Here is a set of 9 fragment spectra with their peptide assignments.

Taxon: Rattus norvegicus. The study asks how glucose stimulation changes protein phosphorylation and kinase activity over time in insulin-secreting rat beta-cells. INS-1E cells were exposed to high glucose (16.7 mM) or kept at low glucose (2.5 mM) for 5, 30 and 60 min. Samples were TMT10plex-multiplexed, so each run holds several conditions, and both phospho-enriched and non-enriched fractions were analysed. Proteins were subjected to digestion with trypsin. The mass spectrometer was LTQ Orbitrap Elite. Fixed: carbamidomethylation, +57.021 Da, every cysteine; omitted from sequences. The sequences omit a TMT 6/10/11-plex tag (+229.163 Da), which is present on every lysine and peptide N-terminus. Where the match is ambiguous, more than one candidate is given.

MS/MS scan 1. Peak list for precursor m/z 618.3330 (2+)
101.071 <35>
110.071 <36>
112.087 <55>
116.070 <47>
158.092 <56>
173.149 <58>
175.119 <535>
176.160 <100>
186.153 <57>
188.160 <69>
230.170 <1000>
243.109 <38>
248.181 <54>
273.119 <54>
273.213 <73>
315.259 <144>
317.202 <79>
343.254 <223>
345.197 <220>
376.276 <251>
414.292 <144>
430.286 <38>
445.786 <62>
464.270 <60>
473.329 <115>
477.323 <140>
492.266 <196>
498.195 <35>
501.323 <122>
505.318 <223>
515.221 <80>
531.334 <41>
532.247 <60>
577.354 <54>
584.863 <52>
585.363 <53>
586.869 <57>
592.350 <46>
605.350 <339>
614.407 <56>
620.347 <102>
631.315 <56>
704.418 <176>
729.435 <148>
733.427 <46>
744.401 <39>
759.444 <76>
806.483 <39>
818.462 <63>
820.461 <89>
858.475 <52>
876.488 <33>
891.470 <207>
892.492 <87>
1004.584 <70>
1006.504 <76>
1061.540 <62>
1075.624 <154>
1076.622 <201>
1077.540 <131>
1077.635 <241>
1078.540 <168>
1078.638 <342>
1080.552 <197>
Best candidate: DFLVNQDR (almost certain, 99%)
Monoisotopic mass: 1234.6509 Da
Peak identities: imm(Q) 101.071, imm(R-17) 112.087, y1-17 158.092, y1 175.119, tag ion 230.170, y2-17 273.119, a1 317.202, b1 345.197, a2 464.270, b2 492.266, y4-17 515.221, y4 532.247, a3 577.354, b3 605.350, y5 631.315, b4 704.418, y6 744.401, b5 818.462, y7 891.470, b7 1061.540

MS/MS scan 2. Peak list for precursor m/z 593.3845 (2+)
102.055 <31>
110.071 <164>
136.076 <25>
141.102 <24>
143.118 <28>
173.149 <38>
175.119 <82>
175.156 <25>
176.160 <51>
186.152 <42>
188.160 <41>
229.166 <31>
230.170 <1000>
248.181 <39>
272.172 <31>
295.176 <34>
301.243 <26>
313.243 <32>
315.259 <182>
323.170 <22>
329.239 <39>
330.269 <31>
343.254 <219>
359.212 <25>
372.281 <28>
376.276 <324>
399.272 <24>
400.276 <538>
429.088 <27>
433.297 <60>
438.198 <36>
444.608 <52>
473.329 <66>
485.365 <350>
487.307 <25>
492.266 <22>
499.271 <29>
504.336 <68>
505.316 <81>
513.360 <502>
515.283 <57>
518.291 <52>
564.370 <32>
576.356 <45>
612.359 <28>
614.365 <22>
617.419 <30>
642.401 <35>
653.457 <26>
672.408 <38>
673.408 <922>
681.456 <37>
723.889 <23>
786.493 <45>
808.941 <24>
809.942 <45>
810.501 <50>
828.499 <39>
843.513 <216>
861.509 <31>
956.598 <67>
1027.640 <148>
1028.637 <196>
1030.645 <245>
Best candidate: LGIPAEK (almost certain, 99%)
Monoisotopic mass: 1184.7535 Da
Peak identities: imm(E) 102.055, tag ion 230.170, a1 315.259, b1 343.254, a2 372.281, y1 376.276, b2 400.276, a3 485.365, y2-18 487.307, y2 505.316, b3 513.360, y3 576.356, a5 653.457, y4 673.408, b5 681.456, y5 786.493, y6 843.513

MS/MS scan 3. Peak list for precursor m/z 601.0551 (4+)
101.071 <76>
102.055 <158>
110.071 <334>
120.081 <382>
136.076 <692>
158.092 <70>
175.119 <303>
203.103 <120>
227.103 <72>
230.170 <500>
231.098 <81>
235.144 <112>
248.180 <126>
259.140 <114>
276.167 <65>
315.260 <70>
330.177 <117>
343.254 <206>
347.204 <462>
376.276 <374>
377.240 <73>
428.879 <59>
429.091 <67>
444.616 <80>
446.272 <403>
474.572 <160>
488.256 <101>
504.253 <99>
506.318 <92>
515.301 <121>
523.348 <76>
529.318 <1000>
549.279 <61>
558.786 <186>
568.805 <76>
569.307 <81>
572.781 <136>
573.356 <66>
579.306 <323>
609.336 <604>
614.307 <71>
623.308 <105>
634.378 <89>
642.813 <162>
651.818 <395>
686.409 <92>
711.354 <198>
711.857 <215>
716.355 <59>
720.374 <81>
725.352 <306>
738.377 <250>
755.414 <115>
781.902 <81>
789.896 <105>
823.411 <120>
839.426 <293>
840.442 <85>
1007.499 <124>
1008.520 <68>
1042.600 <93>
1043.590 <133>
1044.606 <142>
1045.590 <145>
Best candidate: IADPEHDHTGFLTEYVATR (almost certain, 99%)
Monoisotopic mass: 2400.1913 Da
Peak identities: imm(E) 102.055, imm(H) 110.071, imm(F) 120.081, imm(Y) 136.076, y1-17 158.092, y1 175.119, int. TE-28 203.103, int. PE 227.103, tag ion 230.170, int. TE 231.098, y2-17 259.140, y2 276.167, a1 315.260, y3-17 330.177, b1 343.254, y3 347.204, y4 446.272, b7^2+ 504.253, b3 529.318, b8^2+ 572.781, y5 609.336, b9-18^2+ 614.307, b9^2+ 623.308, b10-18^2+ 642.813, b10^2+ 651.818, y6-18 720.374, b11^2+ 725.352, y6 738.377, b5 755.414, b13-18^2+ 823.411, y7 839.426, b7 1007.499

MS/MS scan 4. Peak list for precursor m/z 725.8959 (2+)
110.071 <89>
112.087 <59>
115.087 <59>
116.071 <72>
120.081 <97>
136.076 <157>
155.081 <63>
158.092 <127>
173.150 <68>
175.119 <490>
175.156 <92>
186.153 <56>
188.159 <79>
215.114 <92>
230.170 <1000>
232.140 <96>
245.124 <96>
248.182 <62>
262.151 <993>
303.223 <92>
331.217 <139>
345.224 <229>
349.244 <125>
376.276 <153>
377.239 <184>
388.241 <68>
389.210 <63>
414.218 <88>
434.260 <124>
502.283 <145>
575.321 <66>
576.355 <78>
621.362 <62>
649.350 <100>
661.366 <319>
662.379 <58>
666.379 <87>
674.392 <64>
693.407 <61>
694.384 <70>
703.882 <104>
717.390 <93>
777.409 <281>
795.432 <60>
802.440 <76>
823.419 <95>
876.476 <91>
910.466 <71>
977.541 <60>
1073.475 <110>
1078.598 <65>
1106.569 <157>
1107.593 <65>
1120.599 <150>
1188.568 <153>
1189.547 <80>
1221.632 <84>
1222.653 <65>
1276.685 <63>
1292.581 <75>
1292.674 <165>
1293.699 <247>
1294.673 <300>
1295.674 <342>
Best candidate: TGNFQVTELGR (almost certain, 99%)
Monoisotopic mass: 1449.7779 Da
Peak identities: imm(R-17) 112.087, imm(F) 120.081, y1-17 158.092, y1 175.119, y2-17 215.114, tag ion 230.170, y2 232.140, a1 303.223, b1 331.217, y3 345.224, b2 388.241, b3 502.283, y5 575.321, b4 649.350, y6 674.392, parent-17^2+ 717.390, b5 777.409, y7 802.440, b6 876.476, b8 1106.569, b10 1276.685

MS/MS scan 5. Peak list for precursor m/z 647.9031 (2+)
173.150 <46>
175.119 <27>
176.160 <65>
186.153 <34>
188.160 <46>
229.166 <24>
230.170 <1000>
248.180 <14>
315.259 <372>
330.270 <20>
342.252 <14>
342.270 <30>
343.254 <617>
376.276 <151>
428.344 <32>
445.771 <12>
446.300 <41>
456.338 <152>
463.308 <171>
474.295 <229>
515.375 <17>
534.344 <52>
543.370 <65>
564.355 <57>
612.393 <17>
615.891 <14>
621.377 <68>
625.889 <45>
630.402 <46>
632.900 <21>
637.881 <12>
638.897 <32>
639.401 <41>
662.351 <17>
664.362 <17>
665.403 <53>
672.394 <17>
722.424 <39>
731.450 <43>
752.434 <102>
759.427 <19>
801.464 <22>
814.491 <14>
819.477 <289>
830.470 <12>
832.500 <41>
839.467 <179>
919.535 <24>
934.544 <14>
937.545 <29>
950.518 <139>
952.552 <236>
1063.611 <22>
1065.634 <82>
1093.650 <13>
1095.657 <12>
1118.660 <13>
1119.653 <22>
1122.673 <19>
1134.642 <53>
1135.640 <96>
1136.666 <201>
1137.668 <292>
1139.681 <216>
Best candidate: ILSSTTSK (almost certain, 99%)
Monoisotopic mass: 1293.7910 Da
Peak identities: tag ion 230.170, a1 315.259, b1 343.254, y1 376.276, a2 428.344, b2 456.338, y2 463.308, a3 515.375, b3 543.370, y3 564.355, b4-18 612.393, b4 630.402, parent-18^2+ 638.897, parent-18^2+ M+1 639.401, y4 665.403, b5 731.450, y5 752.434, b6-18 814.491, b6 832.500, y6 839.467, b7 919.535, y7-18 934.544, y7 952.552

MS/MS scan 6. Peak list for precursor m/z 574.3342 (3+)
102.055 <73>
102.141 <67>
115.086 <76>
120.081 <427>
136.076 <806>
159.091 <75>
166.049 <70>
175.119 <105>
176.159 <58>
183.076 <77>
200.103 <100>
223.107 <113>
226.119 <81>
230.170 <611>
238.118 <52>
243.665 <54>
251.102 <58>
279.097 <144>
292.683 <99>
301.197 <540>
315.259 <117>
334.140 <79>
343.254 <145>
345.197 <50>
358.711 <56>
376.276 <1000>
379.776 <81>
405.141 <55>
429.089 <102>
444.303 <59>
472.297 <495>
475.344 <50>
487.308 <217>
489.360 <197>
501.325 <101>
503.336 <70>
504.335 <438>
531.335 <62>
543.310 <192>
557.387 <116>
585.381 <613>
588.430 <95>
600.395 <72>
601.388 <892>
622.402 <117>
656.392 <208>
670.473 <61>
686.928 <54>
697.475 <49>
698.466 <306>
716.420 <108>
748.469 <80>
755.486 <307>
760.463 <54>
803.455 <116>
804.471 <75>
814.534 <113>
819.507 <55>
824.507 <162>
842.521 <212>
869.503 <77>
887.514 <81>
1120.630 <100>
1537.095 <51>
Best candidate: IELLGSYDPQK (almost certain, 99%)
Monoisotopic mass: 1719.9813 Da
Peak identities: imm(E) 102.055, imm(Y) 136.076, int. SY-28 223.107, int. PQ 226.119, tag ion 230.170, int. SY 251.102, int. YD 279.097, y3-17^2+ 292.683, y3^2+ 301.197, a1 315.259, b1 343.254, y4^2+ 358.711, y1 376.276, a2 444.303, b2 472.297, y2-17 487.308, y2 504.335, a3 557.387, b3 585.381, y3 601.388, a4 670.473, b4 698.466, y4 716.420, b5 755.486, b6-18 824.507, b6 842.521

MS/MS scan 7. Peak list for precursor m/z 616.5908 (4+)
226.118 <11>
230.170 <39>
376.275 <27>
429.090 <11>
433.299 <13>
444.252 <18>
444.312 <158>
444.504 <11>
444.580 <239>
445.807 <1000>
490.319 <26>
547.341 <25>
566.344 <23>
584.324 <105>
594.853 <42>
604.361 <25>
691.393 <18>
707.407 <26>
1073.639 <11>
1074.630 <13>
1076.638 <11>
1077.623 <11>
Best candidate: KESQLSGPQSSGGASGGGGK (highly likely, 90%)
Monoisotopic mass: 2462.3334 Da
Peak identities: tag ion 230.170, y1 376.275, y2 433.299, y3 490.319, y4 547.341, b6^2+ 566.344, b7^2+ 594.853, y5 604.361, y6 691.393, b9^2+ 707.407

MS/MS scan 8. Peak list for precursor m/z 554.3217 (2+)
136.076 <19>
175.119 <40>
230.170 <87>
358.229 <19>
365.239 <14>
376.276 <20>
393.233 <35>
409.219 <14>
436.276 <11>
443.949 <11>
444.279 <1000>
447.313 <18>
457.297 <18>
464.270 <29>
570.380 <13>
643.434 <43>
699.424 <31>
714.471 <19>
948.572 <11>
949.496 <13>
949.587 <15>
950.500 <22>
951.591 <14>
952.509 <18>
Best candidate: QVIEYAR (highly likely, 90%)
Monoisotopic mass: 1106.6287 Da
Peak identities: imm(Y) 136.076, y1 175.119, tag ion 230.170, b1 358.229, y3 409.219, b2 457.297, b3 570.380, b4 699.424

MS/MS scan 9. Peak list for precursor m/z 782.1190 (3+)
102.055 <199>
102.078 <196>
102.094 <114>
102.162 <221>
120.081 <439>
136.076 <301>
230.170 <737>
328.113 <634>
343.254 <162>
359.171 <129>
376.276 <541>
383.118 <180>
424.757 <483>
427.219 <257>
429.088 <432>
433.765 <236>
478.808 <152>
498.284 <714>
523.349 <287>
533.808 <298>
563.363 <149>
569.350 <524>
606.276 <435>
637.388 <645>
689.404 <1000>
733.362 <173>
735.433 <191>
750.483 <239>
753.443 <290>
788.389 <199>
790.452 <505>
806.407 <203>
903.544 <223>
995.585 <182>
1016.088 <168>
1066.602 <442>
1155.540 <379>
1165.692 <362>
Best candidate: EPLPSLEAVYLITPSEK (highly likely, 90%)
Monoisotopic mass: 2343.3343 Da
Peak identities: imm(E) 102.055, imm(Y) 136.076, tag ion 230.170, y1 376.276, int. PSLE 427.219, b3 569.350, y4 689.404, b5-18 735.433, b5 753.443, y5 790.452, y6 903.544, b8 1066.602